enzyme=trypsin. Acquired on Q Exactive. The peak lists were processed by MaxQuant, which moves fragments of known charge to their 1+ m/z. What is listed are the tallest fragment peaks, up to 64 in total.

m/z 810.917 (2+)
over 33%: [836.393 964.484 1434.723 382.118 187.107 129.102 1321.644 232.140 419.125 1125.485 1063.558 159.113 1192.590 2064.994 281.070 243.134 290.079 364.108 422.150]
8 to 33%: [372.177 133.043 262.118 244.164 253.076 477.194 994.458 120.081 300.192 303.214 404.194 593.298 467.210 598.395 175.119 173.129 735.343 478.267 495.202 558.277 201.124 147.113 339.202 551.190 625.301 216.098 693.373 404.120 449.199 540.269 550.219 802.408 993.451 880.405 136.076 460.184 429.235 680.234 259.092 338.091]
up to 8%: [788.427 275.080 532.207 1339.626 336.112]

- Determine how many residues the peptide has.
  A total of 14 residues.

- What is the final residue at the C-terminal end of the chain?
  Arginine, i.e. R.

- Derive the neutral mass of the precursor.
  Computed: 1619.819 Da. Method: (m/z − 1.00728) × 2.

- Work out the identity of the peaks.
  y1: 175.12
y2: 232.14
y6: 735.34
y7: 836.39
y8: 964.48
y9: 1063.56
y10: 1192.59
y11: 1321.64
y12: 1434.72
b2: 187.11
b3: 300.19
b4: 429.24
b5: 558.28
b5-H2O: 540.27
a2: 159.11
prec-NH3++: 802.41
int(LEE): 372.18
immonium C(cam): 133.04

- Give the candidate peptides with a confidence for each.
  - SVLEEVKTC[Carbamidomethyl]TLEGR - 0.99

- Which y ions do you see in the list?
  y1, y2, y6, y7, y8, y9, y10, y11 and y12.

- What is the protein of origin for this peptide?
  Lethal giant larvae homologue 2 domain-containing protein (NEMVEDRAFT_v1g85009, A7RKR7), residues 117 to 130.

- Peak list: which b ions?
  b2, b3, b4 and b5.